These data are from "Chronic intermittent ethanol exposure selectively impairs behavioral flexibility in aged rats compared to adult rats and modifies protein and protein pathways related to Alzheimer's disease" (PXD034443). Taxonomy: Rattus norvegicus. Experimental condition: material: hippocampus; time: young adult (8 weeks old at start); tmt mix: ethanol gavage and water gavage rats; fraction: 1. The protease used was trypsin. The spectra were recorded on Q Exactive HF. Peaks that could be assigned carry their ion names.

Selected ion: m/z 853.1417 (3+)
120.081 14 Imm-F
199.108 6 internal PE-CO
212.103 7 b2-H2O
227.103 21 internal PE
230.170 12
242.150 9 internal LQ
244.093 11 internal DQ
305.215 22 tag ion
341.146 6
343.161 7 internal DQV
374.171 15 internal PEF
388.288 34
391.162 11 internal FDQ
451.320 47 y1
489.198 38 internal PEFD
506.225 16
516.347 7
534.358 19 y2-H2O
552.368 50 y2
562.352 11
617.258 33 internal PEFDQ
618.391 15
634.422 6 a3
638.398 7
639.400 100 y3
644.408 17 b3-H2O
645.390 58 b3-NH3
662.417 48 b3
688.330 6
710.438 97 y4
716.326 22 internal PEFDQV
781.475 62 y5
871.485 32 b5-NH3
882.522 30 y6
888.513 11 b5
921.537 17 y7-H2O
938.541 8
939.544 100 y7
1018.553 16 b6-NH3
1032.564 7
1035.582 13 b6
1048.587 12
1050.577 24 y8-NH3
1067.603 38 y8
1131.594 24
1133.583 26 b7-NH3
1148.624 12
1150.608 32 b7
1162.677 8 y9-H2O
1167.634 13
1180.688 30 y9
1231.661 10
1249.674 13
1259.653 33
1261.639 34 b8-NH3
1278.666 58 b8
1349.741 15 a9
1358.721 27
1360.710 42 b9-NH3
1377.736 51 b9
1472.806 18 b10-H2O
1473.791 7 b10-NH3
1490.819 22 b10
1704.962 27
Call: QTK[+304.2071]PEFDQVLQGTAASTK[+304.2071] - confident
PTMs: a TMTpro tag on K3 and a TMTpro tag on K18 | Formula: C100[13C]14H187N25[15N]4O36 | Theoretical neutral mass: 2556.4045 Da | Intensity explained: 82% | Backbone bonds with an ion: 14 of 17 | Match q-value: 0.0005 | Protein: Exocyst complex component 7 (Exoc7, O54922) | Protein positions: 359-376 | Species: Rattus norvegicus | Residues whose order the peaks leave open: Q1-K3, P4-E5